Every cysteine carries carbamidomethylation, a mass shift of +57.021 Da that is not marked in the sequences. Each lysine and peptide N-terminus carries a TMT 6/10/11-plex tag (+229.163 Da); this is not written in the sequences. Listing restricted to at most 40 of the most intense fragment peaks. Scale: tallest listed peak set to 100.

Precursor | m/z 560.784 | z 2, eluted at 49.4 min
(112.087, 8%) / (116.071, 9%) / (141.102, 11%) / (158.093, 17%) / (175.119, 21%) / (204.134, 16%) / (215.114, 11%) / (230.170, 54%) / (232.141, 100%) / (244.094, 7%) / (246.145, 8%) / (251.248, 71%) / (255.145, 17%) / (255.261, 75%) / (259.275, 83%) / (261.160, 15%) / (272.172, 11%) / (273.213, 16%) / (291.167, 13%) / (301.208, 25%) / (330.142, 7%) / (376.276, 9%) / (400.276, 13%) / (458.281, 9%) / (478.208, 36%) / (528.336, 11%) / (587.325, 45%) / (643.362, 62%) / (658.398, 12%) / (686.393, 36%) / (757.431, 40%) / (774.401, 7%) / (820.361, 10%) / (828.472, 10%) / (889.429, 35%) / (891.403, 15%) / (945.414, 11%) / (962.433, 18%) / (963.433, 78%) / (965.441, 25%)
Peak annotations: 112.087 [Imm-R-NH3] | 158.093 [y_1-NH3] | 175.119 [y_1] | 215.114 [y_2-NH3] | 230.170 [whole tag] | 232.141 [y_2] | 273.213 [a_1] | 301.208 [b_1] | 330.142 [y_3-NH3] | 400.276 [b_2] | 478.208 [y_4] | 528.336 [b_3] | 643.362 [b_4] | 774.401 [b_5] | 820.361 [y_7] | 889.429 [b_6]
Proposed sequence: AVQDMDGR, 0.99
Modified residues: only the fixed ones
Chemical formula: C42[13C]4H78N13[15N]O16S
Explained intensity: 40%
Bond coverage: 7 of 7
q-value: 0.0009
Protein match: Splicing factor, arginine/serine-rich 7 (MGAL_10B045372, A0A8B6EBA2)
Residues: 80-87
Precursor neutral mass: 1119.553 Da
Stretches of unproven order: none

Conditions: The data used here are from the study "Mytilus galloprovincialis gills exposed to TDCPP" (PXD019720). The sample derives from Mytilus galloprovincialis. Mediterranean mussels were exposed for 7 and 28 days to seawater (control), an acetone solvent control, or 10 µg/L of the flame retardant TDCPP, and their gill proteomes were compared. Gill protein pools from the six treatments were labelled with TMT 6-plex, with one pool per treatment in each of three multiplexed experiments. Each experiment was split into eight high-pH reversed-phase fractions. Recorded for this sample: run type: fraction series; material: gills; mixed conditions: control, solvent control (acetone) and TDCPP 10 µg/L at 7 and 28 days; extract: high pH reversed-phase peptide fraction; fraction: fraction 1. The enzyme used for digestion was trypsin. The instrument in this experiment was LTQ Orbitrap Elite.